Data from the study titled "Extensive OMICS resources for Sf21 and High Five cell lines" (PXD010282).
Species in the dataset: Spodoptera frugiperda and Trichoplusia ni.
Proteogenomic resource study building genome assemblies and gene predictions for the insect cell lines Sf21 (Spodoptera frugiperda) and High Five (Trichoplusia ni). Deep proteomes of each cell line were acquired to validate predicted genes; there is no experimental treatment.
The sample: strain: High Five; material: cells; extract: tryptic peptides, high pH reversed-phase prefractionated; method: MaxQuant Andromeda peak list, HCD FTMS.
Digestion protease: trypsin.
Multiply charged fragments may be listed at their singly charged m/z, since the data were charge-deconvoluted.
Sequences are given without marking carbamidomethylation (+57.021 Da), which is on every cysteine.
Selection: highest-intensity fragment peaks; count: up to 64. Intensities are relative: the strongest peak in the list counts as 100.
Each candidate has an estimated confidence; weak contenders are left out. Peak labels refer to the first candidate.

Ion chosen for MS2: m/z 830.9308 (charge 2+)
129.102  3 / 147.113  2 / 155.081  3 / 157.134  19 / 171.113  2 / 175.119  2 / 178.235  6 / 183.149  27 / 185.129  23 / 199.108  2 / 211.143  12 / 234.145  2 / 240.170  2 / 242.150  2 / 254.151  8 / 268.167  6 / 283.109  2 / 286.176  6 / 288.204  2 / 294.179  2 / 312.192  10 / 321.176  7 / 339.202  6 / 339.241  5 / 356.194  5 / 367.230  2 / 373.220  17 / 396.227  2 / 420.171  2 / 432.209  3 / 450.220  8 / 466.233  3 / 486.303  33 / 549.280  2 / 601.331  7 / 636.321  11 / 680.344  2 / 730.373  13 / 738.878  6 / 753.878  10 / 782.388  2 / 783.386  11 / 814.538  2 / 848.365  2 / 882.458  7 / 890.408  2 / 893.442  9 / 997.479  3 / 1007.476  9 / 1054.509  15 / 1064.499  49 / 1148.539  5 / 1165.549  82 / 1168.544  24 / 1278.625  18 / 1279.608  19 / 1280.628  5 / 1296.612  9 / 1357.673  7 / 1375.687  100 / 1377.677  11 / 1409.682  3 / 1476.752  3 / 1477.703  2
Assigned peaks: 175.12 y1; 373.22 y3; 486.30 y4; 601.33 y5; 730.37 y6; 893.44 y7; 1007.48 y8; 1064.50 y9; 1165.55 y10; 1278.63 y11; 1375.69 y12; 738.88 y13^2+; 185.13 b2; 286.18 b3; 356.19 y3-NH3; 1357.67 y12-H2O; 268.17 b3-H2O; 157.13 a2; 171.11 int. TP-CO; 183.15 int. PL-CO; 199.11 int. TP; 211.14 int. PL; 294.18 int. ITP-H2O; 312.19 int. ITP
Rank 1: AITPLTGNYEDLPTR
Est. probability: 0.99
Formula: C73H117N19O25
Calculated monoisotopic mass: 1659.8468 Da
Precursor error: +0.1 ppm
Share of listed intensity explained: 68%
Bond coverage: 12 of 14
From protein: Katanin p60 ATPase-containing subunit A1 (LOC113499208, A0A7E5W585)
Protein positions: 93-107
Species: Trichoplusia ni
Neutral mass: 1659.847 Da